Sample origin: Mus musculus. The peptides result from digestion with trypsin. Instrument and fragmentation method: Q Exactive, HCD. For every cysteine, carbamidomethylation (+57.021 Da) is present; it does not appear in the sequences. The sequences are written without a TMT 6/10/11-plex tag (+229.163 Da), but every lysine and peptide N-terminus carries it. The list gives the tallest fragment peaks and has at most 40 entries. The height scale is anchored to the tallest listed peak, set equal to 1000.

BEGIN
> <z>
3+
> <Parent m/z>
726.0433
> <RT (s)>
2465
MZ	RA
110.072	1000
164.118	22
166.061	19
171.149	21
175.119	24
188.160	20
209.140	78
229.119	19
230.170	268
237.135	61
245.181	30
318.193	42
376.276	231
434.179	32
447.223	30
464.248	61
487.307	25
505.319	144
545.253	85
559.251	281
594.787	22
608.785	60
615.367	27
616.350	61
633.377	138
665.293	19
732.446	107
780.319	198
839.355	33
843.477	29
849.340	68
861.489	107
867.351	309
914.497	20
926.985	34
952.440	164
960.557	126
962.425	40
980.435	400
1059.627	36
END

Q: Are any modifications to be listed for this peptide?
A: Yes, report dioxidation on W3.

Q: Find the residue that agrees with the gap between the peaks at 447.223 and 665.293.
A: Gap 218.070: tryptophan (W) with dioxidation, residue mass 218.069.

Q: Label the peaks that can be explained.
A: y1 (376.276), y2 (505.319), y3 (633.377), y4 (732.446), y5 (861.489), y6 (960.557), y7 (1059.627), b2 (447.223), b3 (665.293), b4 (780.319), b5 (867.351), b6 (980.435), b7^2 (559.251), b8^2 (608.785), y2-H2O (487.307), y3-H2O (615.367), y3-NH3 (616.350), y5-H2O (843.477), b5-H2O (849.340), b6-H2O (962.425), a5 (839.355), a6 (952.440), HV-CO internal (209.140), VE internal (229.119), HV internal (237.135), Imm-H (110.072), tag ion (230.170)

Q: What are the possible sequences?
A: GCW[Dioxidation]DSIHVVEVQEK
Conf.: strong, 90%
Next best: n/a

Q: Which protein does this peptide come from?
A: F-actin-capping protein subunit beta (Capzb, P47757), residues 146 to 159.